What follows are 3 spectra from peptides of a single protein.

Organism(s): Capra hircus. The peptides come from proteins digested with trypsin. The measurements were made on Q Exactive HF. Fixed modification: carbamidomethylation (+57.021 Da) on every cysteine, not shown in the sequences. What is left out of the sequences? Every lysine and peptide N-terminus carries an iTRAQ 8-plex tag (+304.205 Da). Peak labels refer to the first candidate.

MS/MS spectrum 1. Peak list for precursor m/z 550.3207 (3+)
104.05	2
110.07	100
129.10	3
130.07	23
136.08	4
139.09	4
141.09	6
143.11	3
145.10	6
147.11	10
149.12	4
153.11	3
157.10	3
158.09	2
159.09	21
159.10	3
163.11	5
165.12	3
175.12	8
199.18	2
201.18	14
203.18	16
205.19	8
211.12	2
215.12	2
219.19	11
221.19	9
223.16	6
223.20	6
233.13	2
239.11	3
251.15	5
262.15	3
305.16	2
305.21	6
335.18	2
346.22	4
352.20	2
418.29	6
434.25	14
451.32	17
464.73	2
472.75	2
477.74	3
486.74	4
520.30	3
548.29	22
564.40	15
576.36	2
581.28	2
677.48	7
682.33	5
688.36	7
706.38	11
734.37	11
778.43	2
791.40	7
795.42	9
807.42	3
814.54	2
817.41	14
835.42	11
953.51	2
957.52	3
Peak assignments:
- y(1), 451.32
- y(2), 564.40
- y(3), 677.48
- y(4), 814.54
- b(1), 434.25
- b(2), 548.29
- b(3), 734.37
- b(4), 835.42
- b(5)^2, 486.74
- b(4)-18, 817.41
- b(5)-18^2, 477.74
- a(2), 520.30
- a(3), 706.38
- a(4), 807.42
- internal TH-28, 211.12
- internal HL-28, 223.16
- internal TH, 239.11
- internal HL, 251.15
- internal THL, 352.20
- Imm-H, 110.07
- Imm-W, 159.09
- cleaved tag, 305.21
Candidates: {"ENWTHLLK": "99%"}

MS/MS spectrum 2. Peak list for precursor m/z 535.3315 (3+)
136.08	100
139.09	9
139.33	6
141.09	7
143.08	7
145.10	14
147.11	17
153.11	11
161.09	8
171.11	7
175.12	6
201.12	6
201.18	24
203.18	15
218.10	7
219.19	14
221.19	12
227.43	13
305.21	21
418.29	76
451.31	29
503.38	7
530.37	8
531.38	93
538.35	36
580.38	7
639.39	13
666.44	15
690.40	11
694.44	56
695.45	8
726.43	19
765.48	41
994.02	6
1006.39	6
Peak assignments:
- y(1), 451.31
- y(2), 538.35
- y(3), 639.39
- y(4), 726.43
- b(1), 418.29
- b(2), 531.38
- b(3), 694.44
- b(4), 765.48
- a(2), 503.38
- a(3), 666.44
- internal LS, 201.12
- Imm-Y, 136.08
- cleaved tag, 305.21
Candidates: {"ILYALSTSK": "99%"}

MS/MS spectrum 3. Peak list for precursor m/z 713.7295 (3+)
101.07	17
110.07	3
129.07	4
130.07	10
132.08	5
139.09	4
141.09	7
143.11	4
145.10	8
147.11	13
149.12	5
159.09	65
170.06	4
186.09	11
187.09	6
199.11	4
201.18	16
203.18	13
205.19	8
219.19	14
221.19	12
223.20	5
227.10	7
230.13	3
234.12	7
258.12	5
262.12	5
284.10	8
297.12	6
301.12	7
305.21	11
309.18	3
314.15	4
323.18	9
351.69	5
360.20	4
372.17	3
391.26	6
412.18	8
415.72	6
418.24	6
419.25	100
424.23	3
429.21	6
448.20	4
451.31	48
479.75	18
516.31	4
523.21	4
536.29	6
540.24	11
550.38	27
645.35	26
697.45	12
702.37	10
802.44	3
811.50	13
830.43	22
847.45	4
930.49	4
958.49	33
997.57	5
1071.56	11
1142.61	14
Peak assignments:
- y(1), 451.31
- y(2), 550.38
- y(3), 697.45
- y(4), 811.50
- y(5), 997.57
- b(1), 419.25
- b(2), 516.31
- b(3), 645.35
- b(4), 702.37
- b(5), 830.43
- b(6), 958.49
- b(7), 1071.56
- b(8), 1142.61
- a(1), 391.26
- a(5), 802.44
- a(6), 930.49
- internal GQ, 186.09
- internal PE-28, 199.11
- internal PE, 227.10
- internal AW-28, 230.13
- internal NF-28, 234.12
- internal AW, 258.12
- internal NF, 262.12
- internal GQQ, 314.15
- internal AWN, 372.17
- internal PEGQ, 412.18
- internal WNF, 448.20
- internal PEGQQ, 540.24
- Imm-Q, 101.07
- Imm-W, 159.09
- cleaved tag, 305.21
Candidates: {"NPEGQQLAWNFVK": "99%"}

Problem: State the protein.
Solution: Aminopeptidase (ERAP2, A0A452F430).

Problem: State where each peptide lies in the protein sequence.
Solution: ILYALSTSK (824-832), NPEGQQLAWNFVK (865-877), ENWTHLLK (878-885).

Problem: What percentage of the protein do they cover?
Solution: 30 of 960 residues (3%).